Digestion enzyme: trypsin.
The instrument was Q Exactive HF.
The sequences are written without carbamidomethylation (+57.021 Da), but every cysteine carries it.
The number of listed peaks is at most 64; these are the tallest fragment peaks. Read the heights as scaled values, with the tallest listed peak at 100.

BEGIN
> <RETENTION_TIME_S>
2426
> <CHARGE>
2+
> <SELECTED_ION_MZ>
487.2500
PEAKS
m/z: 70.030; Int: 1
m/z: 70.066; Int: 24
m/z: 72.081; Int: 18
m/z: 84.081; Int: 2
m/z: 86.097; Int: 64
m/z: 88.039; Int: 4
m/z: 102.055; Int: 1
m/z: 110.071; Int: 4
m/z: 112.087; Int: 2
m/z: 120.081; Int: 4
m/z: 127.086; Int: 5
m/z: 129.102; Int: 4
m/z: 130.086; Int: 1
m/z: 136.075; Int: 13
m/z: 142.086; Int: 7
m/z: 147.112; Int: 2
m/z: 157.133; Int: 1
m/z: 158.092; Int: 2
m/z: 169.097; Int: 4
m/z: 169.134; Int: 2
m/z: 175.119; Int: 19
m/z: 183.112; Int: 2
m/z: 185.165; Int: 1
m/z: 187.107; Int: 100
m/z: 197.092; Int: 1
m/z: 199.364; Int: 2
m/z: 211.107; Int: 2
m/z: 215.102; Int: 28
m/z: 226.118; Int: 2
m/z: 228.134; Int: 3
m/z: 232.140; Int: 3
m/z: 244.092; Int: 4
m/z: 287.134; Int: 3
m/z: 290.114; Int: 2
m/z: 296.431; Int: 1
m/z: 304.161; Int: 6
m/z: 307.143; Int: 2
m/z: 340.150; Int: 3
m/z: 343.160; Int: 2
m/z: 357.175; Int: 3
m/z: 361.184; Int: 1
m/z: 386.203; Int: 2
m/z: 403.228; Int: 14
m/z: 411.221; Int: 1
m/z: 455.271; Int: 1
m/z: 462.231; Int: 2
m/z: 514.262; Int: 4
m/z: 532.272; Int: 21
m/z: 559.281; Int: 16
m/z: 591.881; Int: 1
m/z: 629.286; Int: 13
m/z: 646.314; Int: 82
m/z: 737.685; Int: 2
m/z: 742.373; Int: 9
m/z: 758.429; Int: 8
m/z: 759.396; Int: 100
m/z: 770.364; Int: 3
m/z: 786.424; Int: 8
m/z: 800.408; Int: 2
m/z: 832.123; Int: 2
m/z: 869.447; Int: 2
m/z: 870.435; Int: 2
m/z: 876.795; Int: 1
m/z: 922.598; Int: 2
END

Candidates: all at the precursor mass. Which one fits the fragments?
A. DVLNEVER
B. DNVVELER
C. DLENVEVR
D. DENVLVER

Option: A; peptide: DVLNEVER.

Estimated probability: 99%
Marked peaks: 175.119 (y1), 304.161 (y2), 403.228 (y3), 532.272 (y4), 646.314 (y5), 759.396 (y6), 215.102 (b2), 158.092 (y1-NH3), 287.134 (y2-NH3), 386.203 (y3-NH3), 514.262 (y4-H2O), 629.286 (y5-NH3), 742.373 (y6-NH3), 197.092 (b2-H2O), 88.039 (a1), 187.107 (a2), 228.134 (internal LN), 244.092 (internal NE), 343.160 (internal NEV), 357.175 (internal LNE), 72.081 (immonium V), 86.097 (immonium L/I), 102.055 (immonium E), 112.087 (immonium R-NH3)